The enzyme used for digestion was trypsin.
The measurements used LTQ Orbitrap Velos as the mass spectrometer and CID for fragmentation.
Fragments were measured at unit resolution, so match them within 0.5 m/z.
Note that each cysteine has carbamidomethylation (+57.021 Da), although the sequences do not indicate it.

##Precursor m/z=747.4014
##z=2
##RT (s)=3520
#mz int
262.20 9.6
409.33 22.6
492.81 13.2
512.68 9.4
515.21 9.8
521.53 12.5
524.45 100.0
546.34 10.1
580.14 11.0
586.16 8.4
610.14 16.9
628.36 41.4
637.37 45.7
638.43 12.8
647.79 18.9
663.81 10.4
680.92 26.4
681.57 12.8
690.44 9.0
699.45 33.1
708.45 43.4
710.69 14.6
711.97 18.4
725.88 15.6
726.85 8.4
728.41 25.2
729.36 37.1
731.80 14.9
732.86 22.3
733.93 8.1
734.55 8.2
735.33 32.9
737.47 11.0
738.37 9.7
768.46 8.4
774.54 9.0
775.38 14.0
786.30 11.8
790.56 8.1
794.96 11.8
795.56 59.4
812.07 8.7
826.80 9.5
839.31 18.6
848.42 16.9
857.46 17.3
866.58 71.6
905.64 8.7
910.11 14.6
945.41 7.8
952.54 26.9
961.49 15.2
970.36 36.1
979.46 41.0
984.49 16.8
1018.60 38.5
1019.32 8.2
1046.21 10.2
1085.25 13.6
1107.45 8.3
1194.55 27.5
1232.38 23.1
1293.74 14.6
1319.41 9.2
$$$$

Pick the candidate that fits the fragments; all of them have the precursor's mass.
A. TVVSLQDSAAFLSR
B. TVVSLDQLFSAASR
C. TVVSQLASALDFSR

Option: C; peptide: TVVSQLASALDFSR.

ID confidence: 99%
What each peak is: 262.20 y(2) | 409.33 y(3) | 524.45 y(4) | 637.37 y(5) | 708.45 y(6) | 795.56 y(7) | 866.58 y(8) | 979.46 y(9) | 1107.45 y(10) | 1194.55 y(11) | 1293.74 y(12) | 515.21 b(5) | 628.36 b(6) | 699.45 b(7) | 786.30 b(8) | 857.46 b(9) | 970.36 b(10) | 690.44 y(6)-H2O | 848.42 y(8)-H2O | 961.49 y(9)-H2O | 681.57 b(7)-H2O | 768.46 b(8)-H2O | 952.54 b(10)-H2O | 638.43 y(5) 13C